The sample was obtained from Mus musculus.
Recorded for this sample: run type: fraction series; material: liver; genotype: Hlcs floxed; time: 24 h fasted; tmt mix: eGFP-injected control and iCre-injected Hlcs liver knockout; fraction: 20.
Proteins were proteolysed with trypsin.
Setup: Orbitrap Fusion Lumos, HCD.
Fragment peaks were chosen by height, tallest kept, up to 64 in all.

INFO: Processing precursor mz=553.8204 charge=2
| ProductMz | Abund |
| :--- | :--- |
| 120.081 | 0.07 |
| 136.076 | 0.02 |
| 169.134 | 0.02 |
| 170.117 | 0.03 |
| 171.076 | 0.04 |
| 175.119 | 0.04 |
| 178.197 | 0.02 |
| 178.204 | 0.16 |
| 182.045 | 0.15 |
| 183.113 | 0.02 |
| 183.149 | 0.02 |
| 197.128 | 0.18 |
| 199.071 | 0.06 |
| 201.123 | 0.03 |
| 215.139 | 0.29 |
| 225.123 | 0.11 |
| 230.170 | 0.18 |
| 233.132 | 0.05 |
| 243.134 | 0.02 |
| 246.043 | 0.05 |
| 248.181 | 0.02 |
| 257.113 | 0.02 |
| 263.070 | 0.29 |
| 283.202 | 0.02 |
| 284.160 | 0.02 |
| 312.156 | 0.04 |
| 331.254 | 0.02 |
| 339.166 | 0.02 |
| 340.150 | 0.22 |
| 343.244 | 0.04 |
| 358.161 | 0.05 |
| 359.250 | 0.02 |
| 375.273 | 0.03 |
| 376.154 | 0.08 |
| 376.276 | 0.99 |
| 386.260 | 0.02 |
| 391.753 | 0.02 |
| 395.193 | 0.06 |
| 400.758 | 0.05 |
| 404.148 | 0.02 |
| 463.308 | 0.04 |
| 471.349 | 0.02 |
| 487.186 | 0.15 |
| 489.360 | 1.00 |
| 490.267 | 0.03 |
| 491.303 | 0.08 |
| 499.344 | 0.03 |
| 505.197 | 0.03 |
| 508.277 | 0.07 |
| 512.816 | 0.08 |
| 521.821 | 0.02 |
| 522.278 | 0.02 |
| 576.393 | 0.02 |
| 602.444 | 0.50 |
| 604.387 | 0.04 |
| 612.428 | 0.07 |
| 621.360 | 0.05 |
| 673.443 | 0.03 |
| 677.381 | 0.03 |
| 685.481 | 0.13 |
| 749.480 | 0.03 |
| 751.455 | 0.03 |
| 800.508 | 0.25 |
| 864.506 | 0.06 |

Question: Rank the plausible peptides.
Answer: EIDM(+15.99)LLK(+229.16) (very strong, 99%)

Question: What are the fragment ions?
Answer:
215.139 a2+
225.123 b2-H2O+
230.170 whole tag
243.134 b2+
263.070 internal-DM(+15.99)
340.150 b3-H2O+
358.161 b3+
359.250 y1-NH3+
376.154 internal-IDM(+15.99)
376.276 y1+
471.349 y2-H2O+
487.186 b4-H2O+
489.360 y2+
505.197 b4+
521.821 prec-CH4SO++
602.444 y3+
685.481 y4-CH4SO+
749.480 y4+
800.508 y5-CH4SO+
864.506 y5+

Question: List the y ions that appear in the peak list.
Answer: y1, y2, y3, y4 and y5.

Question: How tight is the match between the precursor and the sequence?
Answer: m/z (calc) = 553.8201; error = +0.6 ppm.

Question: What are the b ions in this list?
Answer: b2, b3 and b4.

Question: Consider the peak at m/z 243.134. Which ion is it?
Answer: m/z 243.134, ion b2+, the first 2 residues (EI), charge 1+.